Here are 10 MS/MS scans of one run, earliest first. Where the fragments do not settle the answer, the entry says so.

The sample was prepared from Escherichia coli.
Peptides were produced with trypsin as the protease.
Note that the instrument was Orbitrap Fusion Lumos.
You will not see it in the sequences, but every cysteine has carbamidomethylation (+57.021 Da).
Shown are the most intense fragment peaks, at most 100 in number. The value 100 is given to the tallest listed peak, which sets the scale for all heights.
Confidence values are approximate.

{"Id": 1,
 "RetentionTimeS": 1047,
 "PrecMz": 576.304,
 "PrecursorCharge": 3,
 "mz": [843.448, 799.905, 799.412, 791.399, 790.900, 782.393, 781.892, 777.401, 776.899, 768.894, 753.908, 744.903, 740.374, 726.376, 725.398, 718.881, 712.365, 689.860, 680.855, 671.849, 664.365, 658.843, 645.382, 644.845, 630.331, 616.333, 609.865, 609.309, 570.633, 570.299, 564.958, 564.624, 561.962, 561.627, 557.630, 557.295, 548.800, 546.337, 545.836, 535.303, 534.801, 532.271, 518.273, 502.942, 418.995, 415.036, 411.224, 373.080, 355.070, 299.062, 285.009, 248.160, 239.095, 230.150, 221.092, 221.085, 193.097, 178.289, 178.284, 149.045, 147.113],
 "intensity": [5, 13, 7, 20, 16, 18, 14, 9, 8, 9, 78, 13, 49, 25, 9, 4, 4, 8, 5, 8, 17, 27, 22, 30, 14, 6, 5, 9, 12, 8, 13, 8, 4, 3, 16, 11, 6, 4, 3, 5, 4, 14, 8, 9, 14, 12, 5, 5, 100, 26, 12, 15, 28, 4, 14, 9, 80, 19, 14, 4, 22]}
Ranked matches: unidentified

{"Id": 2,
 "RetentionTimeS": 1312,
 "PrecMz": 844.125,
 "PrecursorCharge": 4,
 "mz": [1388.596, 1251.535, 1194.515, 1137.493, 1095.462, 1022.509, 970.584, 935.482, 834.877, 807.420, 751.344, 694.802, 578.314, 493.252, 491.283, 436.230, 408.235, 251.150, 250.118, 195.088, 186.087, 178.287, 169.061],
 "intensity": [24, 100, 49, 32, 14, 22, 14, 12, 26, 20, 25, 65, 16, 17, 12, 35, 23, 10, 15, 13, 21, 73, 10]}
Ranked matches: unidentified

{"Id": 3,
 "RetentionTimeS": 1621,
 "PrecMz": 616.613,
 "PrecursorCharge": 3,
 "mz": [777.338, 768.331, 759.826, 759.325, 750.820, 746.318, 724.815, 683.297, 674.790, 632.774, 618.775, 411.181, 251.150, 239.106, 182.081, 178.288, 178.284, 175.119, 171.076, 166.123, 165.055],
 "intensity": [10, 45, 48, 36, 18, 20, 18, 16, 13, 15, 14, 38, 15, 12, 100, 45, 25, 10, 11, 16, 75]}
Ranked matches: no reliable match

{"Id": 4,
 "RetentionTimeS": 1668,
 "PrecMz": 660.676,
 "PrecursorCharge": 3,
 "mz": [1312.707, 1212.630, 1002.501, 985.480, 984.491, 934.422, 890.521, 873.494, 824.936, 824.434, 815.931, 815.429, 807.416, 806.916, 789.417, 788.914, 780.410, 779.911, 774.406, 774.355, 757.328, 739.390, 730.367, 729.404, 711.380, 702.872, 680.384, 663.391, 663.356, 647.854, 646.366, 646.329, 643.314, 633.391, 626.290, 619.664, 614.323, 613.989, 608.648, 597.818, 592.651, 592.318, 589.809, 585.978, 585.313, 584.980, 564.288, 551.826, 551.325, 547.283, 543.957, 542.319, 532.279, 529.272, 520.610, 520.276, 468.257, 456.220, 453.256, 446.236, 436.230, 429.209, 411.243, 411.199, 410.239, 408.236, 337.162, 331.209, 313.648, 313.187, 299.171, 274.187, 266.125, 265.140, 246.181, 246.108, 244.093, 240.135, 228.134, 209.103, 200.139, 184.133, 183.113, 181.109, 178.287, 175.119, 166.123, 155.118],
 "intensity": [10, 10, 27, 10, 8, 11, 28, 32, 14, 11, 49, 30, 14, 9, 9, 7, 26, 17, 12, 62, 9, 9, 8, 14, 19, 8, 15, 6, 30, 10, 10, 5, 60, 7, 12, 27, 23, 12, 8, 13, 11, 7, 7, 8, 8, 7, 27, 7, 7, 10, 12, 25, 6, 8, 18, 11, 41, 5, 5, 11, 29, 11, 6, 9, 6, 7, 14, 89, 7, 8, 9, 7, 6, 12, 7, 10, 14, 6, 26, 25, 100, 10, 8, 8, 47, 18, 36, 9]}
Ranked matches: unknown

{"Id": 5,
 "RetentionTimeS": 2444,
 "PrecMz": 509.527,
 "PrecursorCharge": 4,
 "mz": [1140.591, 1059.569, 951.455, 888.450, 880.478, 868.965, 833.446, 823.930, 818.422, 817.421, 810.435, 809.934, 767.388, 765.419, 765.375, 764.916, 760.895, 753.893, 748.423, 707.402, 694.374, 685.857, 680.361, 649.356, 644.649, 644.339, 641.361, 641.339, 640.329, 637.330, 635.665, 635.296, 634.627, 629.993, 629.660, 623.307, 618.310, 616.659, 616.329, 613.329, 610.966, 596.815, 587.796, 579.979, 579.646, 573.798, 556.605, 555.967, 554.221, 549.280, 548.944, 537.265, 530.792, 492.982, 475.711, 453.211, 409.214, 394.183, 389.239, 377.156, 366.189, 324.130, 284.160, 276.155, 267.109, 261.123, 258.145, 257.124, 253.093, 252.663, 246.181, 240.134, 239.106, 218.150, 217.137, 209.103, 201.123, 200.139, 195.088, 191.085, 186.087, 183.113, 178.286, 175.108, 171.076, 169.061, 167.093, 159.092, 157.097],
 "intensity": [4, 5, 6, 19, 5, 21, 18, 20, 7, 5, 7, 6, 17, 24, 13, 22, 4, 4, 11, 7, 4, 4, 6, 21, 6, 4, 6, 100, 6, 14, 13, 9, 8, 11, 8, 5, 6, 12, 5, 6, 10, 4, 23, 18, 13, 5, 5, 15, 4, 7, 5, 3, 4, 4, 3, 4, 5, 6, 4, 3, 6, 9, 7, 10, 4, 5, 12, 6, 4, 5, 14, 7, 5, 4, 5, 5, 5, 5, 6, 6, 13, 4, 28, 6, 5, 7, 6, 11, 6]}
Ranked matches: unknown

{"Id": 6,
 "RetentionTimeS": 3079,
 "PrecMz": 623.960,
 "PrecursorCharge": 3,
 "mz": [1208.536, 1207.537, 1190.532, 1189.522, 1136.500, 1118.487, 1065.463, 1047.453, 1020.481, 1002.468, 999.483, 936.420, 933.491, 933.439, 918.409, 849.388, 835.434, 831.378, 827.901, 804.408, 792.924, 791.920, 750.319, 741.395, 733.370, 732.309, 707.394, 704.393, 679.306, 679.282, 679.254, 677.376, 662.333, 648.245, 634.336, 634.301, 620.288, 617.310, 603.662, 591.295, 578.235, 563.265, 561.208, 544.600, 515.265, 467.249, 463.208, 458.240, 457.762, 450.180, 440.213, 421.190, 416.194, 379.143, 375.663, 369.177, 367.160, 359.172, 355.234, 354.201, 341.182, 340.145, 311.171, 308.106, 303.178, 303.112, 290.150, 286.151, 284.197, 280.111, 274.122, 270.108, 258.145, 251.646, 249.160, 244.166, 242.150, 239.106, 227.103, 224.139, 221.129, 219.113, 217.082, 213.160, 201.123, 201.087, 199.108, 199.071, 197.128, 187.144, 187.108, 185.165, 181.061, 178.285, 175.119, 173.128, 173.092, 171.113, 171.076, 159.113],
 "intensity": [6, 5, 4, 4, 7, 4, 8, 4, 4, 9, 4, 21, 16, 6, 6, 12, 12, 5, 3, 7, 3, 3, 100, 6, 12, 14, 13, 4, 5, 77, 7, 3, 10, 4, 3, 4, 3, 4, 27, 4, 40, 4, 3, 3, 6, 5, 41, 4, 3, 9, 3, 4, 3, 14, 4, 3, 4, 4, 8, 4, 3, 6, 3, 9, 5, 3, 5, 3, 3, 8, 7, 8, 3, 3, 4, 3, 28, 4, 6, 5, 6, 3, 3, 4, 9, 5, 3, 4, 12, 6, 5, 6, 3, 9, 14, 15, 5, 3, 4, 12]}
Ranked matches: unidentified

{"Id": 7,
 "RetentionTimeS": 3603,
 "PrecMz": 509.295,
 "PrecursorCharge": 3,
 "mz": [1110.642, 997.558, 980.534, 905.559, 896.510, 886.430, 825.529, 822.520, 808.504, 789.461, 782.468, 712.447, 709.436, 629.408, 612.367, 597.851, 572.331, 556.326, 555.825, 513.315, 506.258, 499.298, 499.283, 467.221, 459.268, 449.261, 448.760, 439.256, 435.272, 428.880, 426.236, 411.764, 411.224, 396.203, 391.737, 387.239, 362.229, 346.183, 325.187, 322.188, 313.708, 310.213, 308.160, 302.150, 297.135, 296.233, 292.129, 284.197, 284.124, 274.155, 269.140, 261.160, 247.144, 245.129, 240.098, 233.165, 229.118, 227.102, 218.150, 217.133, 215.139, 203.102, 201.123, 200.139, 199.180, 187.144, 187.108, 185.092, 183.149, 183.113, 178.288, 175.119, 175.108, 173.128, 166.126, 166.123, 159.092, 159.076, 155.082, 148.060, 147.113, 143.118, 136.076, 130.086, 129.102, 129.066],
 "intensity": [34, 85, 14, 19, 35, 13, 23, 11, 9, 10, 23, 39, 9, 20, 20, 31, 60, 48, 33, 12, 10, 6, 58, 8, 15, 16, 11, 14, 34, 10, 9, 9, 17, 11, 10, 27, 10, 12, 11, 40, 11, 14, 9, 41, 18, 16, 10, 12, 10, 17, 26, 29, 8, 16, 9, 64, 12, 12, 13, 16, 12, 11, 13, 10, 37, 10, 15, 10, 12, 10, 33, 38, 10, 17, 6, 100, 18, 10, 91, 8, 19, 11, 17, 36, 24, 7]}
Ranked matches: unknown

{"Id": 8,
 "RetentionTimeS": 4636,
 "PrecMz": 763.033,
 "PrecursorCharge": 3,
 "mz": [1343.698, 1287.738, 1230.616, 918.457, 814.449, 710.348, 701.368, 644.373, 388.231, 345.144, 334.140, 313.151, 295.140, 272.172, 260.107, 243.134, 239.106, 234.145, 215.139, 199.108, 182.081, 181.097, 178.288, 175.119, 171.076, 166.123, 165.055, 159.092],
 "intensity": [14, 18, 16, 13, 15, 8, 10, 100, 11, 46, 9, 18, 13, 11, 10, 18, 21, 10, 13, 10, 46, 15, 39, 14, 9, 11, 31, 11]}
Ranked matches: no peptide assigned

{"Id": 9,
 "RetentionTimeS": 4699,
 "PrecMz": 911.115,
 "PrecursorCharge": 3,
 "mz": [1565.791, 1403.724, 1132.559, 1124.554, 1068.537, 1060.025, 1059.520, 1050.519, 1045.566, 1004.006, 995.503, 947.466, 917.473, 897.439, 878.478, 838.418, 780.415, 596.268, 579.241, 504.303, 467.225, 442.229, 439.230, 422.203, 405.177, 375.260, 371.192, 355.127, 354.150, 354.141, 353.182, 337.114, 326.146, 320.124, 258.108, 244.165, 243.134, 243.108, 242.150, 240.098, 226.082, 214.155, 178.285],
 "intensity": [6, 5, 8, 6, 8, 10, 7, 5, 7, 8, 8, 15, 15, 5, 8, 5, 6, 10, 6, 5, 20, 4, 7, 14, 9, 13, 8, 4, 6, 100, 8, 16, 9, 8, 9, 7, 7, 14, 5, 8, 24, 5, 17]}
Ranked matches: unidentified

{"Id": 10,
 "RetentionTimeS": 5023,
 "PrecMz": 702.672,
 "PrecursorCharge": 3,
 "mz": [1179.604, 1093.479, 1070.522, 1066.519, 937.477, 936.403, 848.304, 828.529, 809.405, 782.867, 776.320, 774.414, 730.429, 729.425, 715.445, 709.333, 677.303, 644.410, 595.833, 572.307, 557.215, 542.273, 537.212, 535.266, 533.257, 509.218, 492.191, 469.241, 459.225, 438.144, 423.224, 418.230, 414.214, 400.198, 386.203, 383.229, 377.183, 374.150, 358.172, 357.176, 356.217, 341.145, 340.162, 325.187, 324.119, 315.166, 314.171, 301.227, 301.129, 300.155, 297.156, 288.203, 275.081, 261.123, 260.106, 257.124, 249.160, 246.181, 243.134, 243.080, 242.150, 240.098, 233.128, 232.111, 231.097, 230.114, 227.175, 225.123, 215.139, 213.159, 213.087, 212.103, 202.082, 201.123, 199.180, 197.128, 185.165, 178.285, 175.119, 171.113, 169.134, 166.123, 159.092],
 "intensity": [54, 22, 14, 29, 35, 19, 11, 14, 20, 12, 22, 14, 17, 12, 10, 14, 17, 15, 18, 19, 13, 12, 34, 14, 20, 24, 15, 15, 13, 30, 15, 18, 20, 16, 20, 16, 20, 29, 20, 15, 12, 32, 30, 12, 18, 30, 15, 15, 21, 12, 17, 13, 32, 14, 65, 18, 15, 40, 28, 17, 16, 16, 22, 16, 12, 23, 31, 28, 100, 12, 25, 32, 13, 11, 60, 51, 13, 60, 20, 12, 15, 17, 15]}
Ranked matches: not identified